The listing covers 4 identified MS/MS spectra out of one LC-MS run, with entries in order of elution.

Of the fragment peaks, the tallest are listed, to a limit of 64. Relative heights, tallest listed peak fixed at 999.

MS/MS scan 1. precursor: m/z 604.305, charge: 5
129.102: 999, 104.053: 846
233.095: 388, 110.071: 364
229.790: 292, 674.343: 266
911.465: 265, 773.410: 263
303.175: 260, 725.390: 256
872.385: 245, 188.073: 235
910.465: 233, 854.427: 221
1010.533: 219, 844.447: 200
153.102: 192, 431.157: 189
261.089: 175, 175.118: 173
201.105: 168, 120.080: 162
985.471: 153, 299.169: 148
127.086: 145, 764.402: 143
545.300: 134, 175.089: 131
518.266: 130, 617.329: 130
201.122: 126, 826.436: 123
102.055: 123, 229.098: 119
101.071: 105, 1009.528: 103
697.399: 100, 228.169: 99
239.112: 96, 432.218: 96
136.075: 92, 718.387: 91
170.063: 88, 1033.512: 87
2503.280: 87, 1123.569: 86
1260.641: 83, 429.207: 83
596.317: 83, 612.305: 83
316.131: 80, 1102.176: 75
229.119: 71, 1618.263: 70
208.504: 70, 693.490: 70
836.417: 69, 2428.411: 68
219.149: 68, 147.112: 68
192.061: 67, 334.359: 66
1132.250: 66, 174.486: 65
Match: MEVDRSPGLPMSDLKTHNVHVEIEQR (confident)
Bond coverage: 13 of 25
Annotation: {"Q immonium": 101.071, "E immonium": 102.055, "M immonium": 104.053, "H immonium": 110.071, "y_1": 175.118, "a_2": 233.095, "b_2": 261.089, "y_2": 303.175, "int. PMS": 316.131, "int. LPMS": 429.207, "int. PMSD": 431.157, "y_3": 432.218, "y_4": 545.300, "y_5": 674.343, "y_6": 773.410, "b_8": 872.385, "y_7": 910.465, "y_7 isotope": 911.465, "b_9": 985.471, "y_8": 1009.528, "y_9": 1123.569, "y_10": 1260.641}

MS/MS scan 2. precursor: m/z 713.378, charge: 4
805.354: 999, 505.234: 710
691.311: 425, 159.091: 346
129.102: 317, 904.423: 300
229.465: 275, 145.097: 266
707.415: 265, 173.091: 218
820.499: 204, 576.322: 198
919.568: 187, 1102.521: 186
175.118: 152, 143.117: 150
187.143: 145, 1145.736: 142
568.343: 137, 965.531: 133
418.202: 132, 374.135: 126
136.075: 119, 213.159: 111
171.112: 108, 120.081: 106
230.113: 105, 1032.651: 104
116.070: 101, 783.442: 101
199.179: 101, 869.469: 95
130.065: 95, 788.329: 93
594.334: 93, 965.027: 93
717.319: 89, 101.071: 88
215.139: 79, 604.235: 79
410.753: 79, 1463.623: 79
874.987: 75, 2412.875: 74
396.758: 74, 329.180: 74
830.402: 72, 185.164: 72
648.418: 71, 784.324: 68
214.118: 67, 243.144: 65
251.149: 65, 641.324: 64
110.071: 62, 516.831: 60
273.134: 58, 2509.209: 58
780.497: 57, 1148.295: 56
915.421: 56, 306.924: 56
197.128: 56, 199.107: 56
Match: TAGVKHLIVLINKMDDPTVNWSNER (confident)
Bond coverage: 17 of 24
Annotation: {"H immonium": 110.071, "a_2": 145.097, "W immonium": 159.091, "int. PT-28": 171.112, "b_2": 173.091, "y_1": 175.118, "int. IV-28": 185.164, "int. PT": 199.107, "int. IV": 213.159, "int. VN": 214.118, "b_3": 230.113, "int. NK": 243.144, "int. HL": 251.149, "b_4": 329.180, "b_8^2+": 410.753, "y_3": 418.202, "y_4": 505.234, "b_10^2+": 516.831, "b_6-18": 576.322, "b_6": 594.334, "y_5": 691.311, "b_7": 707.415, "y_6-17": 788.329, "y_6": 805.354, "b_8": 820.499, "b_16^2+": 874.987, "y_7": 904.423, "b_9": 919.568, "b_18-18^2+": 965.027, "b_18-17^2+": 965.531, "b_10": 1032.651, "y_9": 1102.521, "b_11": 1145.736, "y_12": 1463.623}

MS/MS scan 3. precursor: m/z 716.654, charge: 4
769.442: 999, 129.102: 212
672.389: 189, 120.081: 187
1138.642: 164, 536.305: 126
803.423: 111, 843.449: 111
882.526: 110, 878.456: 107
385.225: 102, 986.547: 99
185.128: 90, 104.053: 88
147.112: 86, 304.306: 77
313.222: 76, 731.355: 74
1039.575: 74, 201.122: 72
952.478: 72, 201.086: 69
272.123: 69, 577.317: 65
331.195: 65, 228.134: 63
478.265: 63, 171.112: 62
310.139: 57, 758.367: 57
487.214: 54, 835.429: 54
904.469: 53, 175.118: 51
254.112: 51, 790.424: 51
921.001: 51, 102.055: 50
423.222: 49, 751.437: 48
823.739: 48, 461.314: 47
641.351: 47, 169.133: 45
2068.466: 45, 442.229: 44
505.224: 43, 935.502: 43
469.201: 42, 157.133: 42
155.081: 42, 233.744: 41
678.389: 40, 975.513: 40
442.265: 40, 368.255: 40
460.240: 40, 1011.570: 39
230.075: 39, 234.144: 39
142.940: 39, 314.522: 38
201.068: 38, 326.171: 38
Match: SSGTTAKPLPVVKESSADLLLPPDIISK (probable)
Bond coverage: 10 of 27
Annotation: {"E immonium": 102.055, "y_1-18": 129.102, "y_1": 147.112, "int. IS": 201.122, "y_2": 234.144, "int. PPD": 310.139, "int. PDI": 326.171, "y_7^2+": 385.225, "int. LPPD": 423.222, "b_6-18": 487.214, "b_6": 505.224, "int. PPDII": 536.305, "y_6": 672.389, "y_7-18": 751.437, "y_7": 769.442, "y_15-18^2+": 790.424, "b_9": 843.449, "b_18^2+": 878.456, "y_8": 882.526, "a_11": 1011.570, "b_11": 1039.575, "b_12": 1138.642}

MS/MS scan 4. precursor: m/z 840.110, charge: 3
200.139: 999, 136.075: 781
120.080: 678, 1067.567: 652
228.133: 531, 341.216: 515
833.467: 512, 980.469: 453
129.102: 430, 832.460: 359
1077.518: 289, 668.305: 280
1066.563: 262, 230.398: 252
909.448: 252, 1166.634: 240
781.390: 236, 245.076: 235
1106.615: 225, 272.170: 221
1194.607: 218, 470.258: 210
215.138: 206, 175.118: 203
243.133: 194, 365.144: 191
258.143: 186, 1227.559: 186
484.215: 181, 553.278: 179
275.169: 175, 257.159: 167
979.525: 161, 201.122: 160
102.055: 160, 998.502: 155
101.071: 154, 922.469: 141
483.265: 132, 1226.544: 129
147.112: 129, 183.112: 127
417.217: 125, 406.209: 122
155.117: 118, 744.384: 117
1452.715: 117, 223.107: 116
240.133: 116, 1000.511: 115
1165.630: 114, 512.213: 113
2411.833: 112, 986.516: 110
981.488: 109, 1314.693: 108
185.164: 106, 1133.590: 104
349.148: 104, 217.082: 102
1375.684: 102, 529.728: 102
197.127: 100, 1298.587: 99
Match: NLLELEVQKEQTLAQIDFMQK (confident)
Bond coverage: 12 of 20
Annotation: {"Q immonium": 101.071, "E immonium": 102.055, "F immonium": 120.080, "y_1-18": 129.102, "y_1": 147.112, "int. TL-18": 197.127, "a_2": 200.139, "int. TL": 215.138, "b_2": 228.133, "int. LE": 243.133, "y_2-18": 257.159, "y_2-17": 258.143, "y_2": 275.169, "b_3": 341.216, "y_3": 406.209, "b_4": 470.258, "y_4": 553.278, "y_5": 668.305, "y_6": 781.390, "y_7": 909.448, "y_8": 980.469, "y_8 isotope": 981.488, "y_10": 1194.607}

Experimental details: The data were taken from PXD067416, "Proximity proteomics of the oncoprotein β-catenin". Species of origin: Homo sapiens. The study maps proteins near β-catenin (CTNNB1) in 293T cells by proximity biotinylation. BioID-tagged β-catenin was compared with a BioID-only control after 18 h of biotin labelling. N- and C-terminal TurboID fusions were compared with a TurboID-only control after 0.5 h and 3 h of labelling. Cleavage enzyme: trypsin. Instrument = LTQ Orbitrap Velos; fragmentation = HCD.